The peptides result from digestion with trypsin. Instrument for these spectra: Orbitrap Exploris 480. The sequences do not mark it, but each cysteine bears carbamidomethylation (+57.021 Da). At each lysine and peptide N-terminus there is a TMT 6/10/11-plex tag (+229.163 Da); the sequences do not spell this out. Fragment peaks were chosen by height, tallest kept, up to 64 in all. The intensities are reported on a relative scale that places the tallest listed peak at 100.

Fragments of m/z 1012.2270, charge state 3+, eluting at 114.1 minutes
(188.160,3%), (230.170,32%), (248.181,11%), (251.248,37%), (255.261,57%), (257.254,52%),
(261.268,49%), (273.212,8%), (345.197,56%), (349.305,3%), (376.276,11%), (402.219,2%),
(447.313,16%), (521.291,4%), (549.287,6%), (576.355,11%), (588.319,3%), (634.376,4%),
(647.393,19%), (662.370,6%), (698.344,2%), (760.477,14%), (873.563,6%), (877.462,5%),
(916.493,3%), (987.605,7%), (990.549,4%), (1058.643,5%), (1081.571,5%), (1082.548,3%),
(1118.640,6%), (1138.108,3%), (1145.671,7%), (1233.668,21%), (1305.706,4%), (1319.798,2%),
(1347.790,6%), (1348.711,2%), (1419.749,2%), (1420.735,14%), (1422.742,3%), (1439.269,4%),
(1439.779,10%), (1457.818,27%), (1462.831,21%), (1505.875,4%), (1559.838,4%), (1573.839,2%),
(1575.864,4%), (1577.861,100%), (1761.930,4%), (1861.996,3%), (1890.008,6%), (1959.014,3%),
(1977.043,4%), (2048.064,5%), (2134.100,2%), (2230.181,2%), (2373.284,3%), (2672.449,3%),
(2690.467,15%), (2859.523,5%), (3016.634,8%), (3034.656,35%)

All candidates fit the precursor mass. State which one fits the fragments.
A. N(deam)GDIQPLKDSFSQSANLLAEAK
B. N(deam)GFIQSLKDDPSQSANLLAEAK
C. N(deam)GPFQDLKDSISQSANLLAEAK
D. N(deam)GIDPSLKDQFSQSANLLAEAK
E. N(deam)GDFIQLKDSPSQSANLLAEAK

Answer: B

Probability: 99%
Annotation: 1577.861 -> b10, 345.197 -> b1, 3034.656 -> p, 230.170 -> tag ion, 1457.818 -> y12, 1462.831 -> b9, 647.393 -> y4, 447.313 -> y2, 2690.467 -> y21, 760.477 -> y5, 376.276 -> y1, 576.355 -> y3, 987.605 -> y7, 1145.671 -> y9, 873.563 -> y6, 1347.790 -> b8, 549.287 -> b3, 1890.008 -> b13, 662.370 -> b4, 1058.643 -> y8, 1081.571 -> b16 2+, 2048.064 -> b15, 877.462 -> b6, 1977.043 -> b14, 1761.930 -> b12, 1559.838 -> b10-H2O, 521.291 -> a3, 990.549 -> b7, 634.376 -> a4, 1959.014 -> b14-H2O, 1138.108 -> b17 2+, 1861.996 -> a13, 2373.284 -> y18, 2672.449 -> y21-H2O, 588.319 -> internal KDD, 402.219 -> b2